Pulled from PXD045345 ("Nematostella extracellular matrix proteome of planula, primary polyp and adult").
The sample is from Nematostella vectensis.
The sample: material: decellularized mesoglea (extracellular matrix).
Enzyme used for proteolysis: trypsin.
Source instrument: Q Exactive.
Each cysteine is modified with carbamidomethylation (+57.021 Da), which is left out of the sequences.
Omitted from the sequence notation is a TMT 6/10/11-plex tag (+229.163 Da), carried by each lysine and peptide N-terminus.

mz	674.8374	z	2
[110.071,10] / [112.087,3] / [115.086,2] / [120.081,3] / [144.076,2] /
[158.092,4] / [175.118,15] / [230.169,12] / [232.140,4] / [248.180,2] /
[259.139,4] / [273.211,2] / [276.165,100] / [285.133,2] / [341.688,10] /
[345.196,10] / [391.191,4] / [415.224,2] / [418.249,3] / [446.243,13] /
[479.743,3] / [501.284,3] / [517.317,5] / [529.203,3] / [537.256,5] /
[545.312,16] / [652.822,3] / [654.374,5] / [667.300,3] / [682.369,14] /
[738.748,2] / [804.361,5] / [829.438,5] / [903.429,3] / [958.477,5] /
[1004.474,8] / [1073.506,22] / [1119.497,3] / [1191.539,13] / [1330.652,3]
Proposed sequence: DTVHFEDTR (prob. 99%)
Modified residues: only the fixed ones | Precursor error: -1.4 ppm | Explained intensity: 88% | Backbone bonds with an ion: 8 of 8 | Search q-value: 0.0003 | Source protein: MACPF domain-containing protein (NEMVEDRAFT_v1g166322, A7S4G2) | Location: 73-81 | Taxon: Nematostella vectensis | Order taken from the database: none
Explained peaks:
110.071	imm H
112.087	imm R-NH3
120.081	imm F
158.092	y1-NH3
175.118	y1
230.169	tag ion
259.139	y2-NH3
276.165	y2
285.133	int(HF)
341.688	b4(2+)
345.196	b1
391.191	y3
415.224	b5(2+)
418.249	a2
446.243	b2
479.743	b6(2+)
517.317	a3
529.203	int(HFED)
537.256	b7(2+)
545.312	b3
654.374	a4
667.300	y5
682.369	b4
804.361	y6
829.438	b5
903.429	y7
958.477	b6
1004.474	y8
1073.506	b7